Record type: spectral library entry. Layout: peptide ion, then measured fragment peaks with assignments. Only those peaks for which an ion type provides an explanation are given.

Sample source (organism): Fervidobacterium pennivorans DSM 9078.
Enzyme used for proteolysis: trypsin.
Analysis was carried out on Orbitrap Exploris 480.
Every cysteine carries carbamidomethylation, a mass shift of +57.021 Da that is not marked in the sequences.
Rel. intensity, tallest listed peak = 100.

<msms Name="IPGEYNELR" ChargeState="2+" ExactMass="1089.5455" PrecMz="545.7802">
<mz_values>136.076 158.092 175.119 183.149 211.142 284.124 288.203 417.248 480.232 480.732 489.237 531.288 694.351 823.393 863.396 880.414 977.467</mz_values>
<intensity_values>14 6 32 11 4 13 18 5 4 4 96 10 22 21 3 100 39</intensity_values>
<ion>"immonium Y" "y1-17" "y1" "a2" "b2" "int. PGE" "y2" "y3" "y8-18(2+)" "y8-18(2+) 13C" "y8(2+)" "y4" "y5" "y6" "y7-17" "y7" "y8"</ion>
</msms>
How sure: 99%

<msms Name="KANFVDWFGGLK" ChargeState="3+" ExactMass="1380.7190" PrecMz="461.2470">
<mz_values>120.081 129.102 130.086 143.117 147.113 159.091 171.113 200.140 205.097 234.124 260.197 262.118 274.118 297.154 302.111 314.183 317.217 333.155 345.683 374.239 443.240 444.224 521.307 560.319 675.344 707.386 822.413 861.420</mz_values>
<intensity_values>100 47 20 7 35 67 6 5 4 6 10 20 11 8 8 11 10 6 6 54 6 22 46 5 19 15 33 7</intensity_values>
<ion>"immonium F" "y1-18" "y1-17" "int. GL-28" "y1" "immonium W" "int. GL" "b2" "int. FG" "int. NF-28" "y2" "int. NF" "int. DW-28" "b3-17" "int. DW" "b3" "y3" "int. ANF" "y6-17(2+)" "y4" "b4-18" "b4-17" "y5" "b5" "b6" "y6" "y7" "b7"</ion>
</msms>
How sure: 99%

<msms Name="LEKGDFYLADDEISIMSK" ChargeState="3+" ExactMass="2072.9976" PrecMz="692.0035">
<mz_values>120.081 129.102 136.075 147.113 185.128 201.124 215.138 231.061 234.145 245.077 360.103 365.182 478.273 565.300 678.388 690.344 789.410 807.426 835.403 853.409 922.458 966.503 1037.480 1108.516</mz_values>
<intensity_values>63 39 100 16 9 11 21 10 29 14 11 27 9 38 21 17 10 15 7 47 21 11 35 25</intensity_values>
<ion>"immonium F" "y1-18" "immonium Y" "y1" "int. LA" "int. IS" "a2" "int. DD" "y2" "int. DE" "int. DDE" "y3" "y4" "y5" "y6" "b6" "y7-18" "y7" "b7-18" "b7" "y8" "b8" "y9" "y10"</ion>
</msms>
How sure: 99%